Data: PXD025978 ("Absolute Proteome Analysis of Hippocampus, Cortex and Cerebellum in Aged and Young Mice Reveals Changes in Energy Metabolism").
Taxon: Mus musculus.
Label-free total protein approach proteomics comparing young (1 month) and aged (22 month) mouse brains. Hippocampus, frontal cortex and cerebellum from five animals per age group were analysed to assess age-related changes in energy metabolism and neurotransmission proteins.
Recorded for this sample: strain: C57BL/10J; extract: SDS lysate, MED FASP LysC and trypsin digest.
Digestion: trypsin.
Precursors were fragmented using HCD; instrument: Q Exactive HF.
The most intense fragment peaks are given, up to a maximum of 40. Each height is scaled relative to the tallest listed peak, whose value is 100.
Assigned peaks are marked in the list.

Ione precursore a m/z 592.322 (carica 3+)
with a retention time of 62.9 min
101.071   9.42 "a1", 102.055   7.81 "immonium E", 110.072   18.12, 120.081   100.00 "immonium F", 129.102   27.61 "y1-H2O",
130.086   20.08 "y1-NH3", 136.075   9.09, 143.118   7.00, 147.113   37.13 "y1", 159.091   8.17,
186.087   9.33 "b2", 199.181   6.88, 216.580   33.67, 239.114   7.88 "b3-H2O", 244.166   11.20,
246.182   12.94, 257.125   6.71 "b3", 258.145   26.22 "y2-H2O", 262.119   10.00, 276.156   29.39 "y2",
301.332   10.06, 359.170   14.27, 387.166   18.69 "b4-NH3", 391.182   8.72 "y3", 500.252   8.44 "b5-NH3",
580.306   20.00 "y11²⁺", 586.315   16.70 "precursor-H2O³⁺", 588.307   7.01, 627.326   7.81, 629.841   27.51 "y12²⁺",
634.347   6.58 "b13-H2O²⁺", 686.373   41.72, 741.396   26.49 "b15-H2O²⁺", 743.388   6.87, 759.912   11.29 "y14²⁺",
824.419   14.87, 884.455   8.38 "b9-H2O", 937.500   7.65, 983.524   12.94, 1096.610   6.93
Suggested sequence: QGAFLVNTARGGLVDEK
Posterior probability: 0.99
Close rivals: -
Modified residues: none; Chemical formula: C77H127N23O25; Intensity explained: 64%; Bond coverage: 7 of 16; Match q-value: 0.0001; From protein: C-terminal-binding protein 1 (Ctbp1, O88712); Residues: 257-273; Taxon: Mus musculus; Measured neutral mass: 1773.944 Da; Order not fixed by the main ion series: Q1-G2, F4-L5, N7-V14